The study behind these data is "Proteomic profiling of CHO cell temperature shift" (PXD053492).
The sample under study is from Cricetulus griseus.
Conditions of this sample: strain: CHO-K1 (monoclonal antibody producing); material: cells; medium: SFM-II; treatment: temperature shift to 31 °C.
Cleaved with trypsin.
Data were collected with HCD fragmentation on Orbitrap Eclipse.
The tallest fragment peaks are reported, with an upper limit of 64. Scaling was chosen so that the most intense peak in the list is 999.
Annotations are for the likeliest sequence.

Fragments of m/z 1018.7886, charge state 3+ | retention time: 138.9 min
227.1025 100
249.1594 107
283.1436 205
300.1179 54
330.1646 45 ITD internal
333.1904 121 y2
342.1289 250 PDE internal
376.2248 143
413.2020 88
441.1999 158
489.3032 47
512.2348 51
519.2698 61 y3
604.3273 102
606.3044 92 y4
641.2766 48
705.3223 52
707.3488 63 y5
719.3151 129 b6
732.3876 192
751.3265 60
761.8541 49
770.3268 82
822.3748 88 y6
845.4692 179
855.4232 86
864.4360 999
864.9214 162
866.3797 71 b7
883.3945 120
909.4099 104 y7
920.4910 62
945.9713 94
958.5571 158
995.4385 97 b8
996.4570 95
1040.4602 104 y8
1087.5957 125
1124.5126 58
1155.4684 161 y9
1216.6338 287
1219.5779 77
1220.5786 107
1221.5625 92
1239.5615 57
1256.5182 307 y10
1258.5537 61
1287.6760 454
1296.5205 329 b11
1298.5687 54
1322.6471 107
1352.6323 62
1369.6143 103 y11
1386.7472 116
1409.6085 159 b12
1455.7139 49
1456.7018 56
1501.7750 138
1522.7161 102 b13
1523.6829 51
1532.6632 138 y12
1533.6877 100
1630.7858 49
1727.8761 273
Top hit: TPDELYFEEGDIIYITDMSDTSWWK, 99%
Modifications: none
Formula: C140H196N28O47S
Mass error: -2.9 ppm
Bond coverage: 16 of 24
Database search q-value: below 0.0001
Observed mass: 3053.344 Da
Stretches of unproven order: T1-Y6, E9-D11, W24-K25
Probably co-isolated: FYPEDVAEELIQDITQK (2+), giving 489.3032: y4, 604.3273: y5, 732.3876: y6, 751.3265: b6, 845.4692: y7, 958.5571: y8, 1087.5957: y9, 1216.6338: y10, 1287.6760: y11, 1386.7472: y12, 1501.7750: y13